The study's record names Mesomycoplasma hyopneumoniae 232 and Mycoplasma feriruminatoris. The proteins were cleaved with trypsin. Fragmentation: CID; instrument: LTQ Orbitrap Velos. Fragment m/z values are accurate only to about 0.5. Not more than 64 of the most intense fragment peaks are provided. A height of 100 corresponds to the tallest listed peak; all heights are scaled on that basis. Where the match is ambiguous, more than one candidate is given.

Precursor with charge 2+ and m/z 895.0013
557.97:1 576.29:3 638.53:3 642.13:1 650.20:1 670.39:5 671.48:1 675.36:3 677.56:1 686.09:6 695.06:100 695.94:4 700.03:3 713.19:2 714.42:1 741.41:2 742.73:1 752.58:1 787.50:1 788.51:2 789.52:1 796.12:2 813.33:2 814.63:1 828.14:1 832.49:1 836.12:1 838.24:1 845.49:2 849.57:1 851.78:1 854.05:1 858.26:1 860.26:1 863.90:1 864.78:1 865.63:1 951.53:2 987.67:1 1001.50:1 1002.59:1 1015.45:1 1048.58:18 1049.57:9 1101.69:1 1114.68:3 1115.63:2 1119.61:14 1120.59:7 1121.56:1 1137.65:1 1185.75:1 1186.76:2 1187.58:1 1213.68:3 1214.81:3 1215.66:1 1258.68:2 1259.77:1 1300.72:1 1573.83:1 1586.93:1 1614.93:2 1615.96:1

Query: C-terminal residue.
Arginine, R.

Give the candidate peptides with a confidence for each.
VVSDIRAPYLVSSQVR
Confidence in the match: 0.99

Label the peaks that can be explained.
576.29 -> y5; 675.36 -> y6 +V; 788.51 -> y7 +L; 1048.58 -> y9 +PY; 1119.61 -> y10 +A; 638.53 -> y11²⁺ +R; 695.06 -> y12²⁺ +I; 796.12 -> y14²⁺ +SD; 670.39 -> b6; 1114.68 -> b10; 1213.68 -> b11 +V; 1258.68 -> y11-NH3; 671.48 -> b6+i; 789.52 -> y7+i; 1049.57 -> y9+i; 1115.63 -> b10+i; 1120.59 -> y10+i; 1259.77 -> y11-NH3+i

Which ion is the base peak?
For m/z 695.06, the assignment is y12²⁺: the last 12 residues (IRAPYLVSSQVR), charge 2+.

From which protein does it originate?
PB1 domain-containing protein (mhp683, Q5ZZM4, Mesomycoplasma hyopneumoniae), residues 485 to 500.

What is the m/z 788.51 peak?
The peak at m/z 788.51 is assigned to y7, which represents the last 7 residues (LVSSQVR), charge 1+.

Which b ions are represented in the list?
b6, b10 and b11.